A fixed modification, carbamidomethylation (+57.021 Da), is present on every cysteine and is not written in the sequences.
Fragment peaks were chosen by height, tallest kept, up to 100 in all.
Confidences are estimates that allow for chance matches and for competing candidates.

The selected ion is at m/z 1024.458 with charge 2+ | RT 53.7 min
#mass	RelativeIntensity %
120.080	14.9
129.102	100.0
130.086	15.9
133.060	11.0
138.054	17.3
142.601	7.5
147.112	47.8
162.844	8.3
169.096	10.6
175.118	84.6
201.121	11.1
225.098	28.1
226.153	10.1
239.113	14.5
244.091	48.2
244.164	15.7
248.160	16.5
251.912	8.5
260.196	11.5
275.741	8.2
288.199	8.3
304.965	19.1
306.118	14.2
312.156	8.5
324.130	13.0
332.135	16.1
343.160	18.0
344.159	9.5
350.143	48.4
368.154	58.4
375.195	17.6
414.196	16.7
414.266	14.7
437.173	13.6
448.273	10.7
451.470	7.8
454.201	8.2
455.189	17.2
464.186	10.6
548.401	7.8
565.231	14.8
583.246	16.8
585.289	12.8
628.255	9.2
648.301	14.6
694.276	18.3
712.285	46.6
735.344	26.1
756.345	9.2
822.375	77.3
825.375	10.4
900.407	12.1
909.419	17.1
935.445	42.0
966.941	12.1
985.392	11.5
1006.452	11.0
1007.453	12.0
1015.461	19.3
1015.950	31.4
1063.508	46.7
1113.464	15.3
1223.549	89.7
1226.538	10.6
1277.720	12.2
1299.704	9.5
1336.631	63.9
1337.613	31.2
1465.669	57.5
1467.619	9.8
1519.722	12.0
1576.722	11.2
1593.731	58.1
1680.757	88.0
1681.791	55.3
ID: ETHSQELCQLSSSWAER
Conf.: near certain
Modified residues: only the fixed ones
Formula: C84H130N26O32S
Calculated monoisotopic mass: 2046.9065 Da
Backbone bonds with an ion: 13 of 16
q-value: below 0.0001
Protein: Kinesin-like protein KIF11 (Kif11, Q6P9P6)
Neutral mass: 2046.901 Da
Order not shown by the fragments: E1-T2, S13-W14, A15-E16
Marked peaks: 175.118 y1, 201.121 LS internal, 225.098 HS internal, 239.113 TH internal, 350.143 b3-H2O, 368.154 b3, 375.195 y3, 437.173 b4-H2O, 454.201 THSQ internal, 455.189 b4, 565.231 b5-H2O, 583.246 b5, 648.301 y5, 694.276 b6-H2O, 712.285 b6, 735.344 y6, 822.375 y7, 825.375 b7, 900.407 y15-H2O^2+, 909.419 y15^2+, 935.445 y8, 985.392 b8, 1015.461 prec-H2O^2+, 1015.950 prec-NH3^2+, 1063.508 y9, 1113.464 b9, 1223.549 y10, 1226.538 b10, 1336.631 y11, 1465.669 y12, 1576.722 y13-NH3, 1593.731 y13, 1680.757 y14

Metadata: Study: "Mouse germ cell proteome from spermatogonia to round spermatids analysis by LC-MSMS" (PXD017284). organism=Mus musculus. Conditions of this sample: material: male germ cells; fraction: fraction 1. Enzyme: trypsin. Instrument: Q Exactive HF (fragmentation by HCD).